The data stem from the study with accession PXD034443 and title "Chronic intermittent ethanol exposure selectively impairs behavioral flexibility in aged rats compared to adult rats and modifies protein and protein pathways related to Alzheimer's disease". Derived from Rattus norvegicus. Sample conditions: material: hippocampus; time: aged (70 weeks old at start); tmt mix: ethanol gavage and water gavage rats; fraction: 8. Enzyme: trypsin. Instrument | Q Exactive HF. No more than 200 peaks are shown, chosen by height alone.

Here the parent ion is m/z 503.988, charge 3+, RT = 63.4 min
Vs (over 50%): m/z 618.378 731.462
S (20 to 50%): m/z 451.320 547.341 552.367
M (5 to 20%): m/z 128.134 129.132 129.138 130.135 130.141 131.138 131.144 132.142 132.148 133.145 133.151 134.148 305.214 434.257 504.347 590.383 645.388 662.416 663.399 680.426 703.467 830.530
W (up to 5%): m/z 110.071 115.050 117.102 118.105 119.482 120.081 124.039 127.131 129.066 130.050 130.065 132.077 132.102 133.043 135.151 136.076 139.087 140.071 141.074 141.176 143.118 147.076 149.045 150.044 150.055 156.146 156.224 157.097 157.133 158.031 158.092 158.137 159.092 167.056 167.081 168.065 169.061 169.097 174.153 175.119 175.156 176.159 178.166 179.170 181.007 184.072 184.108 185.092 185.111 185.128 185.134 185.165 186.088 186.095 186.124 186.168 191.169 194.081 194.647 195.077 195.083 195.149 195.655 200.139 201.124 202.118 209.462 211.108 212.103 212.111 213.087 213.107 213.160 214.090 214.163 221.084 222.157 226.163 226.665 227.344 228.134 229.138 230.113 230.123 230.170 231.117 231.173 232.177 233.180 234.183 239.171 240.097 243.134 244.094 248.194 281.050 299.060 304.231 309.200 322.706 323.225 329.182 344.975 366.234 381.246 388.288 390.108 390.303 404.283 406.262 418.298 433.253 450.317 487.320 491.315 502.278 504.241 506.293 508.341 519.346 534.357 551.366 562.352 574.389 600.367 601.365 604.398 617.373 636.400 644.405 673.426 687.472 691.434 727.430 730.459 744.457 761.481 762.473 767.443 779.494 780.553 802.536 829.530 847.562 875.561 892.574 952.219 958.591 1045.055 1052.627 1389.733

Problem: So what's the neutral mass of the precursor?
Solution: Neutral mass: 1508.942 Da; formula: (m/z − 1.00728) × 3.

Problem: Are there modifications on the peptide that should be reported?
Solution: Yes. Modification list: a TMTpro tag on the N-terminus and a TMTpro tag on K8.

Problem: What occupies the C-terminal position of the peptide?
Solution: That is lysine (K).

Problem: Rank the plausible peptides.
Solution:
- (+304.21)-ELALVQTK(+304.21), 99%

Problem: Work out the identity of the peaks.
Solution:
mz,ion
127.131,reporter
128.134,reporter
129.132,reporter
129.138,reporter
130.135,reporter
130.141,reporter
131.138,reporter
131.144,reporter
132.142,reporter
132.148,reporter
133.145,reporter
133.151,reporter
134.148,reporter
135.151,reporter
157.133,internal LA-CO
158.137,internal LA-CO isotope
185.128,internal LA
185.165,internal LV-CO
200.139,internal VQ-CO
202.118,internal QT-CO
212.103,internal QT-H2O
213.107,internal QT-H2O isotope
213.160,internal LV
214.163,internal LV isotope
226.163,y1 2+
226.665,y1 2+ isotope
228.134,internal VQ
229.138,internal VQ isotope
230.113,internal QT
231.117,internal QT isotope
305.214,whole tag
329.182,internal VQT
381.246,y4-H2O 2+
406.262,a1
434.257,b1
451.320,y1
519.346,a2
534.357,y2-H2O
547.341,b2
552.367,y2
590.383,a3
600.367,b3-H2O
618.378,b3
662.416,y3-H2O
663.399,y3-NH3
680.426,y3
703.467,a4
731.462,b4
761.481,y4-H2O
762.473,y4-NH3
779.494,y4
802.536,a5
830.530,b5
892.574,y5
958.591,b6

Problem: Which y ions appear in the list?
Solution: y1, y2, y3, y4 and y5.